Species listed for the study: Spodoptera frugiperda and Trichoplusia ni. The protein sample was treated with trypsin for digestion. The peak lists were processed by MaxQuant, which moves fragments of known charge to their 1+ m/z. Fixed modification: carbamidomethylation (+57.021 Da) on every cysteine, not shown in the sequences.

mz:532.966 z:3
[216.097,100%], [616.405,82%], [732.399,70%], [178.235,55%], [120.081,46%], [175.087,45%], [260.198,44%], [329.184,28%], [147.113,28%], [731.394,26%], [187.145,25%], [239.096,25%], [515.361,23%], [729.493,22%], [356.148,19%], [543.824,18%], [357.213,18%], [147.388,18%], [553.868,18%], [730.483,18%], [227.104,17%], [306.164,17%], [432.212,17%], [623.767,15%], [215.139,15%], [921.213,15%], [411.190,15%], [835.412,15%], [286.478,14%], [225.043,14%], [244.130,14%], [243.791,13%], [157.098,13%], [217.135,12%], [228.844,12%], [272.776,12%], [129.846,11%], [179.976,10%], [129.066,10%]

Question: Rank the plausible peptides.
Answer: TNLPSPEELTAAIIK (0.99)

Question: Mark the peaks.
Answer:
147.113 y1
187.145 y3²⁺
216.097 b2
244.130 TAA internal
260.198 y2
329.184 b3
356.148 PEE internal
357.213 LTAA internal
411.190 PSPE internal
515.361 y5
616.405 y6
729.493 y7

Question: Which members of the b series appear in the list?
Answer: b2 and b3.

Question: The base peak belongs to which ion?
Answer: The annotation at m/z 216.097 is b2, which stands for the first 2 residues (TN), charge 1+.